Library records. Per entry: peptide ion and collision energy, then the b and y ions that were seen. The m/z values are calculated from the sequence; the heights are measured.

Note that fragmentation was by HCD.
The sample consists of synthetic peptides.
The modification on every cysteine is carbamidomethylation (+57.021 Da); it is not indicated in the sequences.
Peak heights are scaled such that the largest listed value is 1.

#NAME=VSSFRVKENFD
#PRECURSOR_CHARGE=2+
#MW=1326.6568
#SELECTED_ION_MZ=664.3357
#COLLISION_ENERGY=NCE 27
    187.108 | 0.25 (b2)
    281.113 | 0.25 (y2)
    524.283 | 0.50 (b9 2+)
    571.285 | 0.25 (y9 2+)
    597.817 | 1.00 (b10 2+)
    614.801 | 0.75 (y10 2+)
    804.473 | 0.50 (b7)
    933.515 | 0.50 (b8)

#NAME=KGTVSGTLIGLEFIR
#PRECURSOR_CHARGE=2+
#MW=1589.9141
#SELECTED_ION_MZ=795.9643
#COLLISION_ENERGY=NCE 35
    175.119 | 0.33 (y1)
    186.124 | 0.18 (b2)
    287.171 | 0.15 (b3)
    288.203 | 0.04 (y2)
    386.240 | 0.16 (b4)
    435.271 | 0.18 (y3)
    473.272 | 0.05 (b5)
    530.293 | 0.04 (b6)
    564.314 | 0.09 (y4)
    603.348 | 0.02 (y11 2+)
    631.341 | 0.05 (b7)
    677.398 | 0.05 (y5)
    734.420 | 0.49 (y6)
    744.425 | 0.10 (b8)
    847.504 | 0.40 (y7)
    857.509 | 0.10 (b9)
    914.531 | 0.05 (b10)
    960.588 | 0.24 (y8)
    1027.615 | 0.03 (b11)
    1061.635 | 0.19 (y9)
    1118.657 | 0.54 (y10)
    1156.657 | 0.04 (b12)
    1205.689 | 1.00 (y11)
    1304.757 | 0.20 (y12)
    1405.805 | 0.09 (y13)
    1462.826 | 0.19 (y14)

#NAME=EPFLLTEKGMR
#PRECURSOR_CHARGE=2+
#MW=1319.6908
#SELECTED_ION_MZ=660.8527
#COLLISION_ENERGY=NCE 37
    175.119 | 0.25 (y1)
    227.103 | 0.09 (b2)
    306.159 | 0.02 (y2)
    361.187 | 0.03 (y6 2+)
    363.181 | 0.18 (y3)
    374.171 | 0.06 (b3)
    417.729 | 0.05 (y7 2+)
    487.255 | 0.04 (b4)
    491.276 | 0.36 (y4)
    547.805 | 0.02 (y9 2+)
    596.331 | 0.02 (y10 2+)
    620.318 | 0.28 (y5)
    721.366 | 1.00 (y6)
    834.450 | 0.92 (y7)
    947.534 | 0.35 (y8)
    1094.603 | 0.27 (y9)

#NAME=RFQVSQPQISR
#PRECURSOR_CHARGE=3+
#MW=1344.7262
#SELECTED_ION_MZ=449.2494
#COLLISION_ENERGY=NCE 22
    175.119 | 0.02 (y1)
    216.621 | 0.03 (b3 2+)
    262.151 | 0.04 (y2)
    266.156 | 0.04 (b4 2+)
    300.677 | 0.63 (y5 2+)
    304.177 | 0.02 (b2)
    309.672 | 0.10 (b5 2+)
    373.701 | 0.01 (b6 2+)
    375.235 | 0.11 (y3)
    432.235 | 0.25 (b3)
    486.257 | 0.02 (b8 2+)
    503.294 | 0.09 (y4)
    531.304 | 0.27 (b4)
    600.346 | 1.00 (y5)
    618.336 | 0.13 (b5)
    728.405 | 0.05 (y6)
    746.394 | 0.30 (b6)
    815.437 | 0.02 (y7)

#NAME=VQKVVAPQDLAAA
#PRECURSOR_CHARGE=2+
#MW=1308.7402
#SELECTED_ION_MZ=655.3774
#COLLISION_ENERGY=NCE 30
    161.092 | 0.32 (y2)
    228.134 | 0.47 (b2)
    232.129 | 0.12 (y3)
    345.213 | 0.03 (y4)
    356.229 | 0.13 (b3)
    361.732 | 0.02 (b7 2+)
    425.761 | 0.05 (b8 2+)
    455.298 | 0.27 (b4)
    483.274 | 1.00 (b9 2+)
    539.816 | 0.32 (b10 2+)
    554.366 | 0.47 (b5)
    575.335 | 0.17 (b11 2+)
    610.854 | 0.03 (b12 2+)
    625.403 | 0.69 (b6)
    685.352 | 0.50 (y7)
    756.389 | 0.25 (y8)
    850.515 | 0.07 (b8)
    965.541 | 0.37 (b9)
    1078.625 | 0.12 (b10)
    1082.620 | 0.07 (y11)
    1149.663 | 0.13 (b11)

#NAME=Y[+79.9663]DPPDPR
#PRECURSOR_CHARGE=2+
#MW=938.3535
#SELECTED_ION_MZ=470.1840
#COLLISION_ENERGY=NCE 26
    175.119 | 0.01 (y1)
    242.629 | 0.01 (y4 2+)
    272.172 | 0.73 (y2)
    291.156 | 1.00 (y5 2+)
    359.064 | 0.04 (b2)
    387.199 | 0.01 (y3)
    456.117 | 0.01 (b3)
    484.251 | 0.11 (y4)
    581.304 | 0.32 (y5)

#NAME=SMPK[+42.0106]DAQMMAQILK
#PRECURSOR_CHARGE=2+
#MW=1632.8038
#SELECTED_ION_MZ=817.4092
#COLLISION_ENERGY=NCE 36
    147.113 | 0.72 (y1)
    219.080 | 0.09 (b2)
    260.197 | 0.84 (y2)
    373.281 | 0.38 (y3)
    501.340 | 0.37 (y4)
    572.377 | 0.51 (y5)
    703.417 | 0.46 (y6)
    708.373 | 0.76 (y12 2+)
    834.458 | 0.51 (y7)
    962.516 | 0.29 (y8)
    1033.553 | 0.58 (y9)
    1148.580 | 1.00 (y10)
    1318.686 | 0.32 (y11)
    1415.739 | 0.26 (y12)

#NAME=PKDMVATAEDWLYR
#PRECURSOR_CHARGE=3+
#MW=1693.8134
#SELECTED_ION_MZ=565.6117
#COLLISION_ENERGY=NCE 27
    175.119 | 0.13 (y1)
    226.155 | 0.05 (b2)
    319.176 | 0.09 (y4 2+)
    321.668 | 0.02 (b6 2+)
    338.182 | 0.48 (y2)
    341.182 | 0.02 (b3)
    372.191 | 0.03 (b7 2+)
    376.690 | 0.05 (y5 2+)
    407.710 | 0.08 (b8 2+)
    441.211 | 0.06 (y6 2+)
    451.266 | 0.56 (y3)
    472.222 | 0.14 (b4)
    476.730 | 0.02 (y7 2+)
    527.254 | 0.08 (y8 2+)
    529.745 | 0.20 (b10 2+)
    571.291 | 0.16 (b5)
    622.784 | 0.02 (b11 2+)
    637.346 | 0.64 (y4)
    642.328 | 0.34 (b6)
    743.376 | 0.23 (b7)
    752.373 | 1.00 (y5)
    799.388 | 0.02 (y13 2+)
    814.413 | 0.18 (b8)
    881.415 | 0.86 (y6)
    943.455 | 0.07 (b9)
    952.452 | 0.40 (y7)
    1053.500 | 0.16 (y8)
    1058.482 | 0.11 (b10)
    1124.537 | 0.03 (y9)
    1244.562 | 0.02 (b11)

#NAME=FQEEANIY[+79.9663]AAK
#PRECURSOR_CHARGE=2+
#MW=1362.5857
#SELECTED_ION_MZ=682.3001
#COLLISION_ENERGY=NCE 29
    147.113 | 0.10 (y1)
    218.150 | 0.07 (y2)
    276.134 | 0.92 (b2)
    289.187 | 0.12 (y3)
    405.177 | 0.23 (b3)
    532.217 | 0.39 (y4)
    534.219 | 0.07 (b4)
    605.257 | 0.03 (b5)
    608.766 | 0.06 (y10 2+)
    645.301 | 0.17 (y5)
    759.344 | 0.34 (y6)
    830.381 | 0.56 (y7)
    959.423 | 0.37 (y8)
    1088.466 | 1.00 (y9)

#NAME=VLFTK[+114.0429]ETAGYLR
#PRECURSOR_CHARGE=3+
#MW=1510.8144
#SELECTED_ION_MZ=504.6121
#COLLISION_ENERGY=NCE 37
    175.119 | 0.49 (y1)
    213.160 | 0.32 (b2)
    288.203 | 0.16 (y2)
    451.266 | 0.19 (y3)
    508.288 | 0.86 (y4)
    526.280 | 0.16 (y8 2+)
    576.804 | 0.12 (y9 2+)
    579.325 | 0.64 (y5)
    680.373 | 1.00 (y6)
    809.415 | 1.00 (y7)
    1051.553 | 0.28 (y8)
    1152.601 | 0.12 (y9)

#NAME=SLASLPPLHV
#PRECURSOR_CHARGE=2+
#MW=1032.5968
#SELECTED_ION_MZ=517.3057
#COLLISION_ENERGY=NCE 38
    118.086 | 0.04 (y1)
    201.123 | 0.43 (b2)
    255.145 | 0.33 (y2)
    272.160 | 0.11 (b3)
    281.671 | 0.04 (y5 2+)
    359.193 | 0.03 (b4)
    368.229 | 0.03 (y3)
    465.282 | 0.16 (y4)
    562.335 | 1.00 (y5)
    675.419 | 0.03 (y6)
    762.451 | 0.03 (y7)
    833.488 | 0.07 (y8)

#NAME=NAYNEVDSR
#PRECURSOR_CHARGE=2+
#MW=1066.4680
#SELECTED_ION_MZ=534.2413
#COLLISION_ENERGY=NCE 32
    175.119 | 0.05 (y1)
    186.087 | 0.51 (b2)
    262.151 | 0.76 (y2)
    349.151 | 0.30 (b3)
    377.178 | 0.22 (y3)
    441.701 | 0.03 (y7 2+)
    463.194 | 0.01 (b4)
    476.246 | 0.28 (y4)
    592.236 | 0.03 (b5)
    605.289 | 0.33 (y5)
    719.332 | 1.00 (y6)
    882.395 | 0.97 (y7)
    893.364 | 0.03 (b8)
    953.432 | 0.07 (y8)

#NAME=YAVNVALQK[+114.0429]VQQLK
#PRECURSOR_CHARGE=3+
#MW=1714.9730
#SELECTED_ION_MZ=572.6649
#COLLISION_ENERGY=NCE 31
    147.113 | 0.35 (y1)
    235.108 | 1.00 (b2)
    260.197 | 0.23 (y2)
    334.176 | 0.13 (b3)
    388.255 | 0.19 (y3)
    448.219 | 0.16 (b4)
    493.293 | 0.15 (y7 2+)
    516.314 | 0.47 (y4)
    549.835 | 0.34 (y8 2+)
    585.354 | 0.28 (y9 2+)
    615.382 | 0.59 (y5)
    634.888 | 0.34 (y10 2+)
    691.909 | 0.28 (y11 2+)
    741.444 | 0.49 (y12 2+)
    776.962 | 0.17 (y13 2+)
    857.520 | 0.59 (y6)
    985.579 | 0.55 (y7)
    1098.663 | 0.57 (y8)
    1169.700 | 0.39 (y9)